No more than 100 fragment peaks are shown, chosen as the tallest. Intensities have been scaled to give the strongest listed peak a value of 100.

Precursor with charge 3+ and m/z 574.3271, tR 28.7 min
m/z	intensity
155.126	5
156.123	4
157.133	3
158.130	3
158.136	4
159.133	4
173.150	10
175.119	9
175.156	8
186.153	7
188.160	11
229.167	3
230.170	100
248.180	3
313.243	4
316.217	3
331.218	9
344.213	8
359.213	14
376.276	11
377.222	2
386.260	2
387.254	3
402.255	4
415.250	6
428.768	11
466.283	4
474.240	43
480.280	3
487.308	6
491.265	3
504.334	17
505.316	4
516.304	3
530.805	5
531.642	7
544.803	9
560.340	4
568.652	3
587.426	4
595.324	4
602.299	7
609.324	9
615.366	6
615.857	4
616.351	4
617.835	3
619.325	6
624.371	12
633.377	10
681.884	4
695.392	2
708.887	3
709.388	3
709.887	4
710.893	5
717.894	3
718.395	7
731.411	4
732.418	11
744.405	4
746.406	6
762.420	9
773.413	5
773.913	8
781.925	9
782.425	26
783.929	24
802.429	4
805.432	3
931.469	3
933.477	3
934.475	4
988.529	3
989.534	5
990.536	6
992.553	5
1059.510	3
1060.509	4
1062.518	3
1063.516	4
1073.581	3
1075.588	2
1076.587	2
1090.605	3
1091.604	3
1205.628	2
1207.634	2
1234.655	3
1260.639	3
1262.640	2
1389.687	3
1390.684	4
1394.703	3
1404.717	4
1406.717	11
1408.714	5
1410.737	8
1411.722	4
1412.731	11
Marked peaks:
| m/z | ion |
|---|---|
| 504.334 | y2 +K(+229.16)Q |
| 633.377 | y3 +E |
| 762.420 | y4 +E |
| 560.340 | y5²⁺ +K(+229.16) |
| 624.371 | y6²⁺ +Q |
| 681.884 | y7²⁺ +D |
| 359.213 | b1 +(+229.16)-E |
| 474.240 | b2 +D |
| 602.299 | b3 +Q |
| 480.280 | b4²⁺ +K(+229.16) |
| 544.803 | b5²⁺ +E |
| 609.324 | b6²⁺ +E |
| 487.308 | y2-NH3 |
| 615.366 | y3-H2O |
| 616.351 | y3-NH3 |
| 744.405 | y4-H2O |
| 615.857 | y6-NH3²⁺ |
| 331.218 | a1 |
| 568.652 | p-NH3³⁺ |
| 230.170 | tag ion |
Match: (+229.16)-EDQK(+229.16)EEK(+229.16)Q
Probability: 99%
Precursor mass error: -1.0 ppm; Backbone bonds with an ion: 6 of 7; From protein: Stress-70 protein, mitochondrial (Hspa9, P38647); Residues: 672-679; Neutral mass: 1719.959 Da; Stretches of unproven order: K7-Q8

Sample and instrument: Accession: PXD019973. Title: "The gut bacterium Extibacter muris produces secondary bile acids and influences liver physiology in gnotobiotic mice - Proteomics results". The biological source of the sample is Mus musculus. Recorded for this sample: material: liver. Cleaved with trypsin. Instrument for these spectra: Q Exactive HF.